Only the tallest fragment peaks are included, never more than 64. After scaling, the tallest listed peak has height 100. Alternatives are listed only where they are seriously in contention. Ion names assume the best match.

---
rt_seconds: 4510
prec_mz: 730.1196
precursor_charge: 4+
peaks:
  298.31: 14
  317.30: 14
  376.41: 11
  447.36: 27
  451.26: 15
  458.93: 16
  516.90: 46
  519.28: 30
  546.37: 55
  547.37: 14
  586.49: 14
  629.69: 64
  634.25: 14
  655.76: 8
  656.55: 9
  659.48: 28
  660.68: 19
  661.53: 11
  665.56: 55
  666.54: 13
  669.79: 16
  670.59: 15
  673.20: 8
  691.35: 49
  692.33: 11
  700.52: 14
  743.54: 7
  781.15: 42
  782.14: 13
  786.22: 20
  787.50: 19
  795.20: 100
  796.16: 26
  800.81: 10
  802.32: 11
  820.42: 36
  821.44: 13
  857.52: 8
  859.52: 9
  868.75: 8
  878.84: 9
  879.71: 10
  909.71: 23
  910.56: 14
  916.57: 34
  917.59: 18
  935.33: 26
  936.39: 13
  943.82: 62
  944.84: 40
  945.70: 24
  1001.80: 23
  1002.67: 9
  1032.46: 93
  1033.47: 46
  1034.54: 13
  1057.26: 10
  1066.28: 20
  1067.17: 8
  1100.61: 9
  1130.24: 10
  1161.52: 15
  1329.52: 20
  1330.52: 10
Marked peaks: {"317.30": "y(3)", "376.41": "b(1)", "447.36": "b(2)", "516.90": "y(10)^2+", "519.28": "y(5)", "546.37": "b(3)", "547.37": "b(3) 13C", "629.69": "b(15)^3+", "634.25": "y(6)", "659.48": "b(4)", "665.56": "y(13)^2+", "673.20": "y(7)-18", "691.35": "y(7)", "692.33": "y(7) 13C", "743.54": "b(18)^3+", "787.50": "b(5)", "795.20": "b(12)^2+", "802.32": "y(8)-18", "820.42": "y(8)", "821.44": "y(8) 13C", "909.71": "y(17)^2+", "916.57": "b(6)", "917.59": "b(6) 13C", "935.33": "y(9)", "936.39": "y(9) 13C", "943.82": "b(15)^2+", "1001.80": "y(19)^2+", "1032.46": "y(10)", "1033.47": "y(10) 13C", "1066.28": "y(20)^2+", "1100.61": "b(8)", "1130.24": "y(21)^2+", "1161.52": "y(11)", "1329.52": "y(13)", "1330.52": "y(13) 13C"}
Matches:
- (itraq8)-AAVLQELATHLHPAEPDEGDSDAAR (firm)
Mods: an iTRAQ 8-plex tag on the N-terminus
Chemical formula: C117[13C]7H197N36[15N]O44
Monoisotopic mass: 2916.4520 Da
Bond coverage: 16 of 24
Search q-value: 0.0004
Protein match: LRAT domain containing 2 (Lratd2, D3ZV96)
Position in protein: 263-287
Precursor neutral mass: 2916.449 Da
Residues whose order the peaks leave open: L7-A8, T9-H12, P13-A14, S21-D22, A23-R25

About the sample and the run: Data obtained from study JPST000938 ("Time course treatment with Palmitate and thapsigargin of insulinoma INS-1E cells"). Sample organism: Rattus rattus. Digestion was done with trypsin. The measurements used LTQ Orbitrap Velos as the mass spectrometer and CID for fragmentation. Expect fragment mass errors of up to 0.5 m/z.